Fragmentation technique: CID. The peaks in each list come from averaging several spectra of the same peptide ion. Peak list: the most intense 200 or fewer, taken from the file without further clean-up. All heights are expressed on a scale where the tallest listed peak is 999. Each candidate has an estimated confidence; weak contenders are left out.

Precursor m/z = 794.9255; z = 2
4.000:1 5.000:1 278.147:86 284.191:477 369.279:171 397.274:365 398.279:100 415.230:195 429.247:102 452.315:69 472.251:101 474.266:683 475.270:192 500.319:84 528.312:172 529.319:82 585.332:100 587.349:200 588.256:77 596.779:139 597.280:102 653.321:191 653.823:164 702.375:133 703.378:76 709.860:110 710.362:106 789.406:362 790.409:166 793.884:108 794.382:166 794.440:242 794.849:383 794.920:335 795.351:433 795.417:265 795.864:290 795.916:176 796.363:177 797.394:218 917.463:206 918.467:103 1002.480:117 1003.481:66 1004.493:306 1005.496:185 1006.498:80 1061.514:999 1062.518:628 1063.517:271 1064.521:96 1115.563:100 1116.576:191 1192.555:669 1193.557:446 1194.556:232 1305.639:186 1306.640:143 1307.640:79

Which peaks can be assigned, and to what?
1061.51 (y10), 474.27 (y4), 1192.56 (y11), 1062.52 (y10 isotope), 284.19 (b3), 1193.56 (y11 isotope), 397.27 (b4), 789.41 (y7), 794.92 (precursor²⁺), 1004.49 (y9), 1063.52 (y10 2nd isotope), 795.42 (precursor²⁺ isotope), 1194.56 (y11 2nd isotope), 917.46 (y8), 587.35 (y5), 415.23 (int(IIMG)), 475.27 (y4 isotope), 653.32 (y12²⁺), 1305.64 (y12), 1005.50 (y9 isotope), 795.92 (precursor²⁺ 2nd isotope), 528.31 (b5), 369.28 (a4), 790.41 (y7 isotope), 653.82 (y12²⁺ isotope), 1306.64 (y12 isotope), 596.78 (y11²⁺), 702.38 (y6), 1002.48 (b10), 709.86 (y13²⁺), 710.36 (y13²⁺ isotope), 918.47 (y8 isotope), 429.25 (int(AIIM)), 597.28 (y11²⁺ isotope), 398.28 (b4 isotope), 585.33 (b6), 1115.56 (b11), 1064.52 (y10 3rd isotope), 278.15 (y2), 500.32 (a5), 529.32 (b5 isotope), 1006.50 (y9 2nd isotope), 1307.64 (y12 2nd isotope), 703.38 (y6 isotope), 1003.48 (b10 isotope)

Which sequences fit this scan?
VAIIMGSQSDLPVMK
Probability: 0.99

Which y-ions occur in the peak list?
y2, y4, y5, y6, y7, y8, y9, y10, y11, y12 and y13.